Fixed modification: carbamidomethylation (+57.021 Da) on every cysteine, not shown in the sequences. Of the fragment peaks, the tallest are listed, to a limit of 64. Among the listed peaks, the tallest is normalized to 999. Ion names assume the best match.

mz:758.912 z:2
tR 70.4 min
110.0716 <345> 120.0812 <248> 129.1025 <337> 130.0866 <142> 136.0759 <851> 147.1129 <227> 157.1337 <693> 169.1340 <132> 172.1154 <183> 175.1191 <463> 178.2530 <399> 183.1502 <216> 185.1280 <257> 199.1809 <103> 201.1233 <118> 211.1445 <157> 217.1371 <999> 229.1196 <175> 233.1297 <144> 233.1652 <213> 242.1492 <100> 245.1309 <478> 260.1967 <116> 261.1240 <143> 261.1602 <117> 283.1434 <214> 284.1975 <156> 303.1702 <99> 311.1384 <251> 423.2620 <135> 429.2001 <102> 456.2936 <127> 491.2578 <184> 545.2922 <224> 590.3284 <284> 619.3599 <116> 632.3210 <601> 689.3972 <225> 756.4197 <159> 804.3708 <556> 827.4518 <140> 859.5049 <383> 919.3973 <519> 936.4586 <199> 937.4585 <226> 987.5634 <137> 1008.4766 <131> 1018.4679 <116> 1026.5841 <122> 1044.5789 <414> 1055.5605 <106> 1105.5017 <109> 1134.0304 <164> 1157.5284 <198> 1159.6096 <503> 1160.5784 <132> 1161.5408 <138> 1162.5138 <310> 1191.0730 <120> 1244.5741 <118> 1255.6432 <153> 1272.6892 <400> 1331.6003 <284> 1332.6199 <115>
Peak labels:
mz,ion
175.1191,y1 +R
491.2578,y5
590.3284,y6 +V
689.3972,y7 +V
859.5049,y9 +VA
987.5634,y10 +Q
1044.5789,y11 +G
1159.6096,y12 +D
1272.6892,y13 +L
245.1309,b2 +MI
1026.5841,b10
217.1371,a2
First choice: MILDGQVAVVTGASR, 0.99
Modifications: none | Monoisotopic mass: 1515.8079 Da | Explained intensity: 29% | Backbone bonds with an ion: 9 of 14 | Precursor neutral mass: 1515.809 Da | Order not shown by the fragments: M1-I2, V7-A8, T11-S14

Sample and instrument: The sample comes from Moorella thermoacetica ATCC 39073. The sample: strain: ATCC 39073. Digestion of the proteins employed trypsin. Data were collected with HCD fragmentation on Orbitrap Fusion Lumos.